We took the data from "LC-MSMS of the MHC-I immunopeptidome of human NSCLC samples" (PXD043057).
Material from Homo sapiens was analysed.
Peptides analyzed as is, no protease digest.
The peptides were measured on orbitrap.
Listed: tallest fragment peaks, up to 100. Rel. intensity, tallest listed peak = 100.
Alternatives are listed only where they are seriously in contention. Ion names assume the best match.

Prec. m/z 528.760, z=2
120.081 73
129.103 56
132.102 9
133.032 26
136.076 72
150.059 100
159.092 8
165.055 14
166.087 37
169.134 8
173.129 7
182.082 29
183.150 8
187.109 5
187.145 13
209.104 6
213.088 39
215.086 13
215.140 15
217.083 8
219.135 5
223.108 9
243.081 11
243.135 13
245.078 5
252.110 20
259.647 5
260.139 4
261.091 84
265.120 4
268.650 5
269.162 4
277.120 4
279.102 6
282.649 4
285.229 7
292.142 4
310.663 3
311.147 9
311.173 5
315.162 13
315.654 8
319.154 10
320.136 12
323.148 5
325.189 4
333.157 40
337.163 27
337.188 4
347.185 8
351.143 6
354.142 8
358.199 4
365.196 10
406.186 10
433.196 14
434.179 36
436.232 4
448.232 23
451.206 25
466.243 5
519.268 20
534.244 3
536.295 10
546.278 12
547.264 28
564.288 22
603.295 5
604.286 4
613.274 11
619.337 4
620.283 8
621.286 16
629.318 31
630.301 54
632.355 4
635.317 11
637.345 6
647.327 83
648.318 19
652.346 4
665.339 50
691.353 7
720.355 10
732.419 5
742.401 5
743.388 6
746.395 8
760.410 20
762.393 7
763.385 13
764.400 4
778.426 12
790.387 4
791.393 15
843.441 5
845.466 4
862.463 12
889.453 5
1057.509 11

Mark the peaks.
150.059 (y1), 261.091 (y2-18), 647.327 (b6-18), 665.339 (b6), 434.179 (b4-17), 547.264 (b5-17), 337.163 (b3), 451.206 (b4), 564.288 (b5), 760.410 (b7-18), 648.318 (b6-17), 433.196 (b4-18), 546.278 (b5-18), 778.426 (b7), 320.136 (b3-17), 319.154 (b3-18), 536.295 (a5), 365.196 (internal HNL), 637.345 (a6), 279.102 (y2), 466.243 (internal HNLT), 323.148 (internal AHN), 889.453 (b8-18), 436.232 (internal AHNL), 282.649 (b5(2+))

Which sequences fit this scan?
QAHNLTIEM
Match confidence: 99%
Alternatives: none close